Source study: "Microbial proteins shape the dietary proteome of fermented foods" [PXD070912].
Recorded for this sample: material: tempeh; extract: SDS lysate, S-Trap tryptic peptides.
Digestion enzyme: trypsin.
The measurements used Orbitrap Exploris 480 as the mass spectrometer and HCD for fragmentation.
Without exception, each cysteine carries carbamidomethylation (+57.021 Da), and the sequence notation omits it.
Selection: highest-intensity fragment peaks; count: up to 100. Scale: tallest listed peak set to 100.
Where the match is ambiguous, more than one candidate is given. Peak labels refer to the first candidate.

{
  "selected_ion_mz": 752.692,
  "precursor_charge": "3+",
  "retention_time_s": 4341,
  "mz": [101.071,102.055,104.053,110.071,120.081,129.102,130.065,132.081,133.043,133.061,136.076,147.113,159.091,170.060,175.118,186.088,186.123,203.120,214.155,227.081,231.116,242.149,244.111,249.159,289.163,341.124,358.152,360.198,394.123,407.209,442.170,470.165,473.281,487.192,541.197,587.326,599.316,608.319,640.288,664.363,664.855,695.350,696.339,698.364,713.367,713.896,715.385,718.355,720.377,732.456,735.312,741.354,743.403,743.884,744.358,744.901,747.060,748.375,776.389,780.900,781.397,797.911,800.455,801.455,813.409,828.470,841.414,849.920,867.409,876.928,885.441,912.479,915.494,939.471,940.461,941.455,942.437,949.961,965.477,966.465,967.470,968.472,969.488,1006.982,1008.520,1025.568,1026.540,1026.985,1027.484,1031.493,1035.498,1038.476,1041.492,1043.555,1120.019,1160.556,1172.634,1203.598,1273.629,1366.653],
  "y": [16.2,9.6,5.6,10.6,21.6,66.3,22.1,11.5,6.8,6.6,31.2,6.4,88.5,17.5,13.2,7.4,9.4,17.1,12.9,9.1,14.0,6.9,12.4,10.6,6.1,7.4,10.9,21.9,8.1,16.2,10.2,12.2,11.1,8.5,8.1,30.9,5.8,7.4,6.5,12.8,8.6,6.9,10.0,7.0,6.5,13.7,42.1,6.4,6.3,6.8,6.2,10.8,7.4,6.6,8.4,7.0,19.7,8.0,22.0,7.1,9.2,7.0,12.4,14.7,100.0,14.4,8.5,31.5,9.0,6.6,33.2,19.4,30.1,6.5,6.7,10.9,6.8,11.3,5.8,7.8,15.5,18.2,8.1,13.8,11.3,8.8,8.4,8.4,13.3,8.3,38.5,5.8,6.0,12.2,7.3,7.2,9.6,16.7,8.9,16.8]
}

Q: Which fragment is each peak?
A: 101.071 is imm(Q); 102.055 is imm(E); 120.081 is imm(F); 133.043 is imm(C(cam)); 136.076 is imm(Y); 159.091 is imm(W); 175.118 is y1; 186.088 is int AN; 186.123 is int GK; 214.155 is int LQ-CO; 242.149 is int LQ; 244.111 is b2; 289.163 is y2; 341.124 is b3-NH3; 358.152 is b3; 360.198 is y3; 470.165 is b4-NH3; 473.281 is y4; 487.192 is b4; 541.197 is b5-NH3; 587.326 is y5; 698.364 is y6-NH3; 715.385 is y6; 776.389 is y13++; 828.470 is y7; 841.414 is y14-NH3++; 849.920 is y14++; 876.928 is y15-NH3++; 885.441 is y15++; 915.494 is y8; 941.455 is y16-NH3++; 949.961 is y16++; 1006.982 is y17++; 1026.540 is y9-NH3; 1026.985 is y18-NH3++; 1027.484 is y18-NH3++ isotope; 1035.498 is y18++; 1041.492 is b18++; 1043.555 is y9; 1203.598 is y10; 1366.653 is y11

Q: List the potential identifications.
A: WGNEAFGKYCQSLQNIANR [confident]

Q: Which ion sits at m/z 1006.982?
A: m/z 1006.982 = y17++; the last 17 residues (NEAFGKYCQSLQNIANR), charge 2+.